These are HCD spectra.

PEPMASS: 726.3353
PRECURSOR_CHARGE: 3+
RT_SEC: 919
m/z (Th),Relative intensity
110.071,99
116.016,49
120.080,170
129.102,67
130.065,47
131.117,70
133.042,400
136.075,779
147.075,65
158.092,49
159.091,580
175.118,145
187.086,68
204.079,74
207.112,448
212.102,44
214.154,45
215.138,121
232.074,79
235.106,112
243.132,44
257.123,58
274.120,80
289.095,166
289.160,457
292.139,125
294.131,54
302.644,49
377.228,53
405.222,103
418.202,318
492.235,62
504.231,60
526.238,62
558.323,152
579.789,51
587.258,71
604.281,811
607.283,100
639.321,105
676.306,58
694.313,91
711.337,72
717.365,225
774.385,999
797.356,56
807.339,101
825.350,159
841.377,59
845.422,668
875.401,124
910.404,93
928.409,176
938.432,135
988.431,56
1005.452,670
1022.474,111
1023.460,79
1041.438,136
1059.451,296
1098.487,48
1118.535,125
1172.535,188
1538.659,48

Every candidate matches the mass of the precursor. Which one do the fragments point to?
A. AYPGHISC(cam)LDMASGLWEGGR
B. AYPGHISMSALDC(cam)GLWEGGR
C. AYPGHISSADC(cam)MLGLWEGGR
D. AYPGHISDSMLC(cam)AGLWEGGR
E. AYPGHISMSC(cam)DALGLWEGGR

AYPGHISDSMLC(cam)AGLWEGGR (D). The b and y ion matches total 11 for A, 11 for B, 11 for C, 18 for D and 11 for E.

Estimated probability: 99%
Fragment annotation:
m/z 110.071: imm H
m/z 133.042: imm C(cam)
m/z 136.075: imm Y
m/z 158.092: y1-NH3
m/z 159.091: imm W
m/z 175.118: y1
m/z 204.079: int(C(cam)A-CO)
m/z 207.112: a2
m/z 232.074: int(C(cam)A)
m/z 235.106: b2
m/z 274.120: int(LC(cam))
m/z 289.095: int(C(cam)AG)
m/z 289.160: y3
m/z 292.139: int(PGH)
m/z 294.131: y5-NH3++
m/z 302.644: y5++
m/z 405.222: int(PGHI)
m/z 418.202: y4
m/z 526.238: b5
m/z 587.258: y5-NH3
m/z 604.281: y5
m/z 607.283: int(PGHISD)
m/z 639.321: b6
m/z 717.365: y6
m/z 774.385: y7
m/z 841.377: b8
m/z 845.422: y8
m/z 910.404: b9-H2O
m/z 928.409: b9
m/z 988.431: y9-NH3
m/z 1005.452: y9
m/z 1041.438: b10-H2O
m/z 1059.451: b10
m/z 1118.535: y10
m/z 1172.535: b11
m/z 1538.659: y14